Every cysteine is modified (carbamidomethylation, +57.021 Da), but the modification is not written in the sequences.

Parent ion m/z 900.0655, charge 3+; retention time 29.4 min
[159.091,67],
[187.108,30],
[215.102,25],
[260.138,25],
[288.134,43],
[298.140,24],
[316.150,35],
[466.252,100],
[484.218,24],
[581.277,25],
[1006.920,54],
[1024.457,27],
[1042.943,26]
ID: DVTWLAPDSNEMSVEQWEDPHGR
Match confidence: 90%
Modified residues: none
Elemental formula: C116H168N32O41S
Calculated mass: 2697.1765 Da
Assigned peaks: 466.252: y4, 581.277: y5, 1024.457: y8, 1006.920: y17 2+, 215.102: b2, 316.150: b3, 298.140: b3-H2O, 484.218: b4-H2O, 187.108: a2, 260.138: int(TW-CO), 288.134: int(TW), 159.091: imm(W)

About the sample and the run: Recorded for this sample: material: biological traces on historical clothing; extract: SDS-PAGE single band, trypsin digest. Digestion was done with trypsin. These spectra were measured on Orbitrap Astral.